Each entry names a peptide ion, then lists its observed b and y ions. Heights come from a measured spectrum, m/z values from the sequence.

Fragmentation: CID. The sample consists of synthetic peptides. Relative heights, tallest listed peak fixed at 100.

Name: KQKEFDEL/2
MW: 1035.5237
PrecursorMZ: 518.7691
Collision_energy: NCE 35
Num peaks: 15
257.1608 15 b2
261.1445 11 y2
331.1870 8 b5++
376.1714 8 y3
385.2558 16 b3
388.7005 36 b6++
453.2218 100 b7++
454.7216 22 y7++
523.2399 2 y4
652.2825 10 y5
661.3668 27 b5
776.3937 73 b6
780.3774 43 y6
905.4363 19 b7
908.4360 65 y7

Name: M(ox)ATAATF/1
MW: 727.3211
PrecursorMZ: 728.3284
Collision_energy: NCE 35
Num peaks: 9
219.0798 6 b2
267.1339 1 y2
320.1275 10 b3
391.1646 25 b4
409.2082 6 y4
462.2017 91 b5
510.2558 18 y5
563.2494 100 b6
581.2930 18 y6

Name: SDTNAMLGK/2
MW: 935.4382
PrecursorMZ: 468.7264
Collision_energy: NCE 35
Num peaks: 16
147.1128 7 y1
203.0663 33 b2
204.1343 33 y2
304.1139 10 b3
317.2183 27 y3
367.6969 20 y7++
418.1569 7 b4
425.2104 3 y8++
448.2588 27 y4
489.1940 10 b5
519.2960 23 y5
620.2344 13 b6
633.3389 23 y6
733.3185 20 b7
734.3865 100 y7
790.3400 10 b8

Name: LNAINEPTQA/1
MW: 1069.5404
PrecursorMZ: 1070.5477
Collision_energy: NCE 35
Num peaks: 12
412.2554 2 b4
416.2140 70 y4
526.2984 2 b5
545.2566 15 y5
655.3409 59 b6
659.2995 38 y6
752.3937 3 b7
772.3835 14 y7
843.4207 30 y8
853.4414 15 b8
957.4636 4 y9
981.5000 100 b9

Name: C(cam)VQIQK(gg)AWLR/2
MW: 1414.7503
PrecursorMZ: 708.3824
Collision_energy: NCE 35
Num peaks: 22
260.1064 17 b2
288.2030 30 y2
388.1649 54 b3
458.2616 2 y6++
471.7449 2 b7++
474.2823 69 y3
501.2490 23 b4
514.8036 6 y7++
545.3195 73 y4
564.7845 1 b8++
578.8329 22 y8++
621.3266 5 b9++
628.3671 9 y9++
629.3076 20 b5
787.4573 64 y5
871.4454 22 b6
915.5159 100 y6
942.4825 24 b7
1028.6000 58 y7
1128.5619 21 b8
1156.6586 51 y8
1241.6460 27 b9

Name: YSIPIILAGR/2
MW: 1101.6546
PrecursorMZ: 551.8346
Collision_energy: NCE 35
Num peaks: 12
232.1404 1 y2
251.1026 4 b2
303.1775 4 y3
364.1867 5 b3
370.2449 15 y7++
416.2616 5 y4
426.7869 11 y8++
529.3456 4 y5
642.4297 2 y6
687.4076 2 b6
739.4825 100 y7
852.5665 5 y8

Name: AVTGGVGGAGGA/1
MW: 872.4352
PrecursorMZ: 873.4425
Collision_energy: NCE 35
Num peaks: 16
272.1605 1 b3
329.1819 2 b4
332.1565 2 y5
386.2034 3 b5
389.1779 24 y6
485.2718 19 b6
488.2463 13 y7
542.2933 16 b7
545.2678 10 y8
599.3148 14 b8
602.2892 63 y9
670.3519 95 b9
703.3369 100 y10
727.3734 62 b10
784.3948 60 b11
802.4053 5 y11

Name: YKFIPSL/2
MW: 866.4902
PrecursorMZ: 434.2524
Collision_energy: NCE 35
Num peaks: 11
132.1019 3 y1
219.1339 3 y2
292.1656 15 b2
316.1867 100 y3
325.1891 2 b5++
368.7050 6 b6++
429.2708 3 y4
552.3181 75 b4
576.3392 8 y5
649.3708 3 b5
736.4028 18 b6

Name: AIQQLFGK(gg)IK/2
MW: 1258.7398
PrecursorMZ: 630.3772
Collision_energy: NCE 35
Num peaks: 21
185.1284 2 b2
260.1969 8 y2
313.1870 11 b3
353.7159 8 y5++
410.2580 1 y6++
441.2456 10 b4
500.7823 4 b8++
502.3347 14 y3
538.3166 41 y8++
554.3297 33 b5
557.3244 2 b9++
559.3562 64 y4
594.8586 6 y9++
701.3981 18 b6
706.4246 100 y5
758.4196 6 b7
819.5087 34 y6
947.5673 31 y7
1000.5574 11 b8
1075.6259 10 y8
1113.6415 21 b9

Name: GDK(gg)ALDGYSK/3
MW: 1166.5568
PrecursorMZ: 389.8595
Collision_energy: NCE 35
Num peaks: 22
147.1128 1 y1
173.0557 6 b2
208.1004 2 b3++
227.6185 3 y4++
234.1448 8 y2
243.6190 10 b4++
285.1319 25 y5++
300.1610 85 b5++
341.6740 21 y6++
357.6745 41 b6++
377.1925 5 y7++
397.2082 7 y3
415.1936 10 b3
454.2296 41 y4
467.7169 5 b8++
486.2307 27 b4
498.2614 15 y8++
555.7749 1 y9++
569.2566 100 y5
599.3148 16 b5
682.3406 8 y6
714.3417 1 b6

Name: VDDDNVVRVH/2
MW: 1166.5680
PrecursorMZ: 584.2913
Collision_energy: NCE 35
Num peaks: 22
215.1026 4 b2
255.1452 8 y2
330.1296 5 b3
362.2166 6 y6++
411.2463 54 y3
419.7301 17 y7++
445.1565 14 b4
457.2223 4 b8++
477.2436 71 y8++
506.7565 7 b9++
510.3147 100 y4
534.7571 35 y9++
559.1995 19 b5
609.3831 21 y5
658.2679 20 b6
723.4260 33 y6
757.3363 9 b7
838.4530 10 y7
913.4374 24 b8
953.4799 15 y8
1012.5058 72 b9
1068.5068 4 y9

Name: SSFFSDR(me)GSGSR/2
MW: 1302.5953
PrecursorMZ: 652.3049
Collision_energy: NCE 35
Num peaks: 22
317.1750 100 y6++
319.1725 3 y3
322.1397 5 b3
374.6884 3 y7++
406.2045 6 y4
418.2045 4 y8++
463.2259 32 y5
469.2082 5 b4
491.7387 6 y9++
493.2223 1 b9++
556.2402 10 b5
565.2729 22 y10++
608.7889 12 y11++
633.3427 16 y6
671.2672 4 b6
835.4017 2 y8
841.3839 8 b7
898.4053 3 b8
982.4701 1 y9
985.4374 5 b9
1042.4589 4 b10
1129.4908 13 b11